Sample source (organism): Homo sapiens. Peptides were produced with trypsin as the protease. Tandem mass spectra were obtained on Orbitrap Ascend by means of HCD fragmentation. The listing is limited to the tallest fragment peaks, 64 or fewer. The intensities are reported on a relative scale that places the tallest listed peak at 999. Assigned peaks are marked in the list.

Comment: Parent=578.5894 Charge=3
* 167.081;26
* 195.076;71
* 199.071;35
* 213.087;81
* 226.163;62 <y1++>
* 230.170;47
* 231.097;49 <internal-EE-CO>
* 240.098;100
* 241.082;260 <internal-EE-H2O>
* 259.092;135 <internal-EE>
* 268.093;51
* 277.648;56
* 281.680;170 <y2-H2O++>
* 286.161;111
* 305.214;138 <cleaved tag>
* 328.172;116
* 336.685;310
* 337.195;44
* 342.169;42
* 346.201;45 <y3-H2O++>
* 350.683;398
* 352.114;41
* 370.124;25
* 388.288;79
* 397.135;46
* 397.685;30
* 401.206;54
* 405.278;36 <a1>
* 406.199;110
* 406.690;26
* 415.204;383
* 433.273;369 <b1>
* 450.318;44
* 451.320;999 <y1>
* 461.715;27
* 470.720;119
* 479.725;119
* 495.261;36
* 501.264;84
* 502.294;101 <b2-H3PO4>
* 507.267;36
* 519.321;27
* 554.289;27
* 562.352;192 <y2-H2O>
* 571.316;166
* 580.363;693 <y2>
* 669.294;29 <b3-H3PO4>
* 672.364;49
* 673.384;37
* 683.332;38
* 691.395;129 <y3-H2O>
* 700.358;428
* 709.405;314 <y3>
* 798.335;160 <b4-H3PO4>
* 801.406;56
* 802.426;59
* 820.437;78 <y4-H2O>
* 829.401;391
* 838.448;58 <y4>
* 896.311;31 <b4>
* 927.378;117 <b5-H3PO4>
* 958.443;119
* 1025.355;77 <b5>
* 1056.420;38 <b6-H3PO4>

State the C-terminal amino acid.
That is lysine (K).

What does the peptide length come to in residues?
Peptide length = 8 residues.

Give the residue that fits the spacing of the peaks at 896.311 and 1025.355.
The spacing comes out at 129.044. That corresponds to glutamate (E), residue mass 129.043.

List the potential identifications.
(+304.21)-QS(+79.97)S(+79.97)EEEEK(+304.21), probability 99%

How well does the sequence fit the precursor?
The error is +0.5 ppm, given a calculated m/z of 578.5891.